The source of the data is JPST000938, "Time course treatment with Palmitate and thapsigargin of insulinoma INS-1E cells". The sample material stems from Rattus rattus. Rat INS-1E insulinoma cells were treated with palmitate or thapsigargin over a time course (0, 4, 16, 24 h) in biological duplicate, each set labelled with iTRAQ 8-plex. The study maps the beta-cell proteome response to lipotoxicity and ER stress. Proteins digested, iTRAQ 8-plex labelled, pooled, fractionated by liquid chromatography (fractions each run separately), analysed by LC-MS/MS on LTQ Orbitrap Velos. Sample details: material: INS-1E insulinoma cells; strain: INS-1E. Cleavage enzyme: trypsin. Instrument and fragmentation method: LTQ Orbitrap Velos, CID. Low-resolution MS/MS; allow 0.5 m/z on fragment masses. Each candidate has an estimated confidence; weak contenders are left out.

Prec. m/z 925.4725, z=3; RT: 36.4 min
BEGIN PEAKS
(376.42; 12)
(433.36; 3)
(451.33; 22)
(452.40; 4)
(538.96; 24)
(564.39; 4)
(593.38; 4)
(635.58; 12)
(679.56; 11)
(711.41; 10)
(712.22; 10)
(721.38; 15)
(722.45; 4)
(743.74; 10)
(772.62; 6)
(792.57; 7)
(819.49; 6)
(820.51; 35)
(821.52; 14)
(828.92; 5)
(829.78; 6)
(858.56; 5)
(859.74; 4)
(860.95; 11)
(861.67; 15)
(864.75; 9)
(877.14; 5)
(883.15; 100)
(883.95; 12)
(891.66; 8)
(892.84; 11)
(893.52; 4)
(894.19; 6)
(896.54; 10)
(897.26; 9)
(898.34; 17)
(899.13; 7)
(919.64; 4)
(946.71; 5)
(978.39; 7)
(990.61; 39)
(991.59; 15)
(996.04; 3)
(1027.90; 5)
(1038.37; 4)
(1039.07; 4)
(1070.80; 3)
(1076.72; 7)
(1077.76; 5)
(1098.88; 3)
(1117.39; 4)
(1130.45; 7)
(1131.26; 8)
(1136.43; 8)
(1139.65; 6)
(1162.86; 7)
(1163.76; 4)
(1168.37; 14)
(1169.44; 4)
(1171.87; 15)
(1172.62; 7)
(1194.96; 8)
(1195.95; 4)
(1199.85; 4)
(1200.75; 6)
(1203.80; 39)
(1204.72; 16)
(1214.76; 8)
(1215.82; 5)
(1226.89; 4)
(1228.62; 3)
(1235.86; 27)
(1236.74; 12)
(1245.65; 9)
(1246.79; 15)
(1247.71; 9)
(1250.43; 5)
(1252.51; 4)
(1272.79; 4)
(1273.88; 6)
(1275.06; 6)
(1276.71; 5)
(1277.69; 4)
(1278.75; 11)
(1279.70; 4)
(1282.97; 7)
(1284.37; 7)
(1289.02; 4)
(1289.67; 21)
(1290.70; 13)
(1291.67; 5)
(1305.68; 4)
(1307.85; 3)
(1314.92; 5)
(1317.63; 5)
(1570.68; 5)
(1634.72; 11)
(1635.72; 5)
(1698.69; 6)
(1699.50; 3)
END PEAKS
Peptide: [iTRAQ8plex]-AGC[Carbamidomethyl]QVVAPSDM[Oxidation]M[Oxidation]DGRVEAIK[iTRAQ8plex]
Posterior probability: 0.99
Other possibilities: none close
Calculated mass: 2773.4022 Da; Error: -2.4 ppm; Share of listed intensity explained: 30%; Neutral mass: 2773.396 Da; Order not shown by the fragments: V6-A7, P8-D10, M11-D13, G14-E17
Peaks accounted for: b1 at 376.42 | y1 at 451.33 | y1 isotope at 452.40 | y7++ at 538.96 | y2 at 564.39 | b3 at 593.38 | y3 at 635.58 | b4 at 721.38 | b4 isotope at 722.45 | y10++ at 743.74 | b5 at 820.51 | b5 isotope at 821.52 | y13++ at 892.84 | b7 at 990.61 | b7 isotope at 991.59 | y7 at 1076.72 | y7 isotope at 1077.76 | y18++ at 1171.87 | b10 at 1289.67 | b10 isotope at 1290.70